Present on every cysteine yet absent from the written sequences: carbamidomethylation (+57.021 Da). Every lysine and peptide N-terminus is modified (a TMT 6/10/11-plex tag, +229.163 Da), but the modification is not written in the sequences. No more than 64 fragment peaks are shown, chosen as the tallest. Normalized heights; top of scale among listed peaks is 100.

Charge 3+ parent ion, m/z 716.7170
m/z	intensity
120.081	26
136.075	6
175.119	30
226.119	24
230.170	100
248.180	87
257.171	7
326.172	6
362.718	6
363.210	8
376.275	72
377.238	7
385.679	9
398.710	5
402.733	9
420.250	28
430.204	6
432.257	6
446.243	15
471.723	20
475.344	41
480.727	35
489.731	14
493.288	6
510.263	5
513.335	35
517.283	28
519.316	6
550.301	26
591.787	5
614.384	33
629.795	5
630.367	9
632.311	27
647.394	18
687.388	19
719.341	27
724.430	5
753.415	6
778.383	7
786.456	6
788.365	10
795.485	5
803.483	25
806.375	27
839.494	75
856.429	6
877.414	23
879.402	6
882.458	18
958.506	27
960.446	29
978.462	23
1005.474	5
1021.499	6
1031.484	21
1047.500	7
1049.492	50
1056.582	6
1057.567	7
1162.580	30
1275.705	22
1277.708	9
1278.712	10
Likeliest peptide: TEGDSSATALFPQTHK [confident, 99%]
Chemical formula: C88[13C]8H152N22[15N]2O31
Precursor mass error: +1.3 ppm
Matched intensity: 56%
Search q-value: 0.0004
Assignments: y1 376.275, y2 513.335, y2^2+ 257.171, y3 614.384, y5 839.494, y5^2+ 420.250, b3 517.283, b4 632.311, b5 719.341, b6 806.375, b7 877.414, b8 978.462, b9 1049.492, b10 1162.580, y4-H2O 724.430, y4-H2O^2+ 362.718, y4-NH3^2+ 363.210, b6-H2O 788.365, b8-H2O 960.446, b9-H2O 1031.484, a6 778.383, a9 1021.499, internal-PQ 226.119, imm(F) 120.081, intact tag 230.170

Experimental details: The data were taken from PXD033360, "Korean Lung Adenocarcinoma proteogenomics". The biological source of the sample is Homo sapiens. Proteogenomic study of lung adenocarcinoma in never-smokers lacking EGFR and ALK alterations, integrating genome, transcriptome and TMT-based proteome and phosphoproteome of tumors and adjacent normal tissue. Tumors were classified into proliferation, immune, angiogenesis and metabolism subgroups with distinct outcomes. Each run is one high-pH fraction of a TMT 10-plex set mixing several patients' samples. Proteolysis: trypsin. Instrument: Q Exactive (fragmentation by HCD).